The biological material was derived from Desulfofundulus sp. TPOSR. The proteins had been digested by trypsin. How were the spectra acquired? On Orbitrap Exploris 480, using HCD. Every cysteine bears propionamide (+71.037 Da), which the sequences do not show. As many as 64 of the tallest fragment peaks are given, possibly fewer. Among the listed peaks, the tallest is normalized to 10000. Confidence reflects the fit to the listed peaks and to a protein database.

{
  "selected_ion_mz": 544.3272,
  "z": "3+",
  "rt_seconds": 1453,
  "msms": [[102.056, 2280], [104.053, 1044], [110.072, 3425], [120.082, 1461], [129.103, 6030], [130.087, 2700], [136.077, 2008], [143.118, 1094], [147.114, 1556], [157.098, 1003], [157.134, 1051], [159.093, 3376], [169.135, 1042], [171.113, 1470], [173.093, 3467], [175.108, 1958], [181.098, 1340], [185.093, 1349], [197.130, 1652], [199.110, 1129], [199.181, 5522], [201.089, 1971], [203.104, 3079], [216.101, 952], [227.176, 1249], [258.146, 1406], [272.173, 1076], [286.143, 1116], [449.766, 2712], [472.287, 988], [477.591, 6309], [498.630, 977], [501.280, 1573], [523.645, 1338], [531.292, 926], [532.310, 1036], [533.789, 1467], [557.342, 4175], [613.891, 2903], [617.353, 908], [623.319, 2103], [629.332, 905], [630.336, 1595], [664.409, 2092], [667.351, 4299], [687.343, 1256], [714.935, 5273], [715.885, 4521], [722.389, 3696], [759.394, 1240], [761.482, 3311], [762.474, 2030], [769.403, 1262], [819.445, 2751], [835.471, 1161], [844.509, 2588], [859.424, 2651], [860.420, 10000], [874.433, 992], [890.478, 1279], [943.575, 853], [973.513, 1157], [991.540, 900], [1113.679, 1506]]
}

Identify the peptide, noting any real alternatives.
TTTTIGLVEGLGKRGK 0.90

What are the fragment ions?
129.103 = y1-18 | 714.935 = y14(2+) | 557.342 = y11(2+) | 203.104 = b2 | 613.891 = y12(2+) | 130.087 = y1-17 | 844.509 = y8 | 102.056 = imm. E | 664.409 = y13(2+) | 175.108 = a2 | 147.114 = y1 | 1113.679 = y11 | 185.093 = b2-18 | 973.513 = b10 | 286.143 = b3-18 | 472.287 = y9(2+) | 943.575 = y9

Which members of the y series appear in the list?
y1, y8, y9, y11, y12, y13 and y14.

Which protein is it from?
Formate--tetrahydrofolate ligase (fhs, A0A1M6DXT7, Desulfofundulus thermosubterraneus), residues 80 to 95.

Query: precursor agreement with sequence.
Compared with the calculated m/z (544.3211), the error amounts to +11.3 ppm.